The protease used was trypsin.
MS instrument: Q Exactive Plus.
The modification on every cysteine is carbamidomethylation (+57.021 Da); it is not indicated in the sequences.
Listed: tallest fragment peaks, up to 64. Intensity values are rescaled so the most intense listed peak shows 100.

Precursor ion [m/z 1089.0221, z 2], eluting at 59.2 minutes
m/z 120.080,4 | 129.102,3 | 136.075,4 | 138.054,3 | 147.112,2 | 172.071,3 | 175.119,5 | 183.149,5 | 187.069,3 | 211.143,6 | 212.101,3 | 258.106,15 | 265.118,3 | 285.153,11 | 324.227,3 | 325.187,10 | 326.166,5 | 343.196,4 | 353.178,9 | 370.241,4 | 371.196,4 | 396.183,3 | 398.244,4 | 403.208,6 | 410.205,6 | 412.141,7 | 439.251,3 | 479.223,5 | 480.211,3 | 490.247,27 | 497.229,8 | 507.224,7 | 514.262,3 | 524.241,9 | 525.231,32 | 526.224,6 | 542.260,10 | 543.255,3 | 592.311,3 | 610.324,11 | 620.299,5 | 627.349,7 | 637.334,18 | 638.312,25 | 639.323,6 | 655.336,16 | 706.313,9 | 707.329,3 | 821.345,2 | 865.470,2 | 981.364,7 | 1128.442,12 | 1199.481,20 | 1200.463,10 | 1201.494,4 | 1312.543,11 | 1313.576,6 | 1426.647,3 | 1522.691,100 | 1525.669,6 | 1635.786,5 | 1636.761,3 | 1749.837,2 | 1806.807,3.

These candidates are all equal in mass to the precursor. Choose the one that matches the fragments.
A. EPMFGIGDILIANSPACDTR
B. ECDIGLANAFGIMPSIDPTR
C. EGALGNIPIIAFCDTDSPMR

Candidate C: EGALGNIPIIAFCDTDSPMR. The b and y ions that match come to 1 for A, 1 for B and 18 for C.

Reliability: 99%
Fragment matches: [(120.080, "F immonium"), (172.071, "int(GN)"), (175.119, "y1"), (183.149, "int(IP-CO)"), (187.069, "b2"), (211.143, "int(IP)"), (258.106, "b3"), (285.153, "int(LGN)"), (324.227, "int(IPI)"), (325.187, "int(NIP)"), (343.196, "a4"), (353.178, "b4-H2O"), (371.196, "b4"), (403.208, "y3"), (410.205, "b5-H2O"), (490.247, "y4"), (514.262, "a6"), (524.241, "b6-H2O"), (525.231, "b6-NH3"), (542.260, "b6"), (637.334, "b7-H2O"), (638.312, "b7-NH3"), (655.336, "b7"), (706.313, "y6"), (821.345, "y7"), (865.470, "b9"), (981.364, "y8"), (1128.442, "y9"), (1199.481, "y10"), (1312.543, "y11"), (1522.691, "y13"), (1635.786, "y14"), (1749.837, "y15"), (1806.807, "y16")]